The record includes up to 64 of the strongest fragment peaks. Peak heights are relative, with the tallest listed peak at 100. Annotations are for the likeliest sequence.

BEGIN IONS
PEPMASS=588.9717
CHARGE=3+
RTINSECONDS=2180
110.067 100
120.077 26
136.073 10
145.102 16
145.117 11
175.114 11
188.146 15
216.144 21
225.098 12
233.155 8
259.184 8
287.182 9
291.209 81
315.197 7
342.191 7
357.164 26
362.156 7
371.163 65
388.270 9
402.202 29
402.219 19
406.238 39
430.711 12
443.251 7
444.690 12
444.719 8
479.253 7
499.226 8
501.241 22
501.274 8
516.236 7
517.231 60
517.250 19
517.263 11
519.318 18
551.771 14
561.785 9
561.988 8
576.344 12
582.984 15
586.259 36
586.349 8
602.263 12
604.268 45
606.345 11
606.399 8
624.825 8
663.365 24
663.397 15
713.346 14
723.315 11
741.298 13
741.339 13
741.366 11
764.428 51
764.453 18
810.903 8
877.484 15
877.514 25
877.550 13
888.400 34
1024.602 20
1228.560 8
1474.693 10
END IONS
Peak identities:
mz,ion
406.24,y2 +DK(+144.10)
519.32,y3 +L
764.43,y6 +TGS
877.51,y7 +L
216.14,b1 +(+144.10)-A
287.18,b2 +A
517.23,b4 +DD
604.27,b5 +S
741.34,b6 +H
371.16,b6++
888.40,b7 +F
501.24,b8++ +L
551.77,b9++ +T
1474.69,b13
499.23,b4-H2O
586.26,b5-H2O
723.32,b6-H2O
362.16,b6-H2O++
1228.56,b11-H2O
259.18,a2
225.10,int. SH
Top candidate: (+144.10)-AADDSHFLTGSLDK(+144.10)
Confidence in the match: 99%
Formula: C71[13C]6H121N19[15N]2O26
Calculated mass: 1763.8934 Da
Error: -0.1 ppm
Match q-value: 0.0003
Order not fixed by the main ion series: G10-S11

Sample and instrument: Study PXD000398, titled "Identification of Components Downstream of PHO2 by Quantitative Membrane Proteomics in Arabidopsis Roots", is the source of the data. Sample source (organism): Arabidopsis thaliana. The study searched for proteins downstream of the ubiquitin-conjugating enzyme PHO2 in Arabidopsis roots. It used iTRAQ-labelled quantitative membrane proteomics, comparing wild type and the pho2 mutant under two phosphate growth conditions, with SCX-fractionated replicate sets. Recorded for this sample: material: root; fraction: SCX fraction 48. Protein cleavage by trypsin. MS instrument: TripleTOF 5600.